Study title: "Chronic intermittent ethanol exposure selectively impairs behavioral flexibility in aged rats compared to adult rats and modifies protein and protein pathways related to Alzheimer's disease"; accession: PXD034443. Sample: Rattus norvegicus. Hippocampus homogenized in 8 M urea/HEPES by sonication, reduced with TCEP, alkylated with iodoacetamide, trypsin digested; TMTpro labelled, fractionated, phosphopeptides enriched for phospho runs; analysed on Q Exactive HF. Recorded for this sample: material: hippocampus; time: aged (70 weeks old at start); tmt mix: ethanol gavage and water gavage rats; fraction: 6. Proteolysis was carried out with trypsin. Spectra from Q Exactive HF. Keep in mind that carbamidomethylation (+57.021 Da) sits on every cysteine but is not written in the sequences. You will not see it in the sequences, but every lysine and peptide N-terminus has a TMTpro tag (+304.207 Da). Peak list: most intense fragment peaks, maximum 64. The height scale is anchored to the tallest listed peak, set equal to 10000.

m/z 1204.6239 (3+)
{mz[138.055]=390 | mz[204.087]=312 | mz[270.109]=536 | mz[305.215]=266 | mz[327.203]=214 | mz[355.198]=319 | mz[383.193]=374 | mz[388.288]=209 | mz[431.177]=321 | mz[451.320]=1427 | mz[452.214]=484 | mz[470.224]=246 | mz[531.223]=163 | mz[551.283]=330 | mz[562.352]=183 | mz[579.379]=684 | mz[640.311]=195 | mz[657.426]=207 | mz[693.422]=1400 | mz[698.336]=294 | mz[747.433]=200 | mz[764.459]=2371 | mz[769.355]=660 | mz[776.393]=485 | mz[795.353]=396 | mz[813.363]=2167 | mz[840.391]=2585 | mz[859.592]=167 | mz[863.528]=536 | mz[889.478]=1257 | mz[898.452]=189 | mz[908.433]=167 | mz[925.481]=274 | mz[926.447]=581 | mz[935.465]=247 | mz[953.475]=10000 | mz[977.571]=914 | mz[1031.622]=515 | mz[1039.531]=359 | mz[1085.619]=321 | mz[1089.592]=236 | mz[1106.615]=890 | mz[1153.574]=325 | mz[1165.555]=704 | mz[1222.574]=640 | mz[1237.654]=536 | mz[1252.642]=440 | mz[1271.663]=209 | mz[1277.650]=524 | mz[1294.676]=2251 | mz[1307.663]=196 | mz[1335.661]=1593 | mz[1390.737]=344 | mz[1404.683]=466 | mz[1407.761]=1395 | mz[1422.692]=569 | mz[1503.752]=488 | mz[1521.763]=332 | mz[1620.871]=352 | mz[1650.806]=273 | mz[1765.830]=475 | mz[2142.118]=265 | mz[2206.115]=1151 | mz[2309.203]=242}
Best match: GM(ox)MEALPDGLSVEDILNVLGMENVANQK (confidence 0.50); alternatively GMM(ox)EALPDGLSVEDILNVLGMENVANQK (confidence 0.50)
Positional isomers that this scan does not fully resolve.
Neutral mass: 3610.850 Da
Labelled peaks for the leading candidate:
internal-PDG: 270.11
whole tag: 305.22
internal-LNV: 327.20
internal-LPDG: 383.19
internal-SVED: 431.18
y1: 451.32
internal-PDGLS: 470.22
y2-NH3: 562.35
y2: 579.38
b3: 640.31
y3: 693.42
y4-NH3: 747.43
y4: 764.46
b4: 769.36
b5-CH4SO: 776.39
b5: 840.39
y5: 863.53
b6-CH4SO: 889.48
a6: 925.48
b6-H2O: 935.47
b6: 953.48
y6: 977.57
y7-NH3: 1089.59
y7: 1106.62
b8: 1165.56
b9: 1222.57
y8: 1237.65
b10-CH4SO: 1271.66
y9-NH3: 1277.65
y9: 1294.68
a10: 1307.66
b10: 1335.66
y10-NH3: 1390.74
b11-H2O: 1404.68
y10: 1407.76
b11: 1422.69
b12-H2O: 1503.75
b12: 1521.76
y12: 1620.87
b13: 1650.81
b14: 1765.83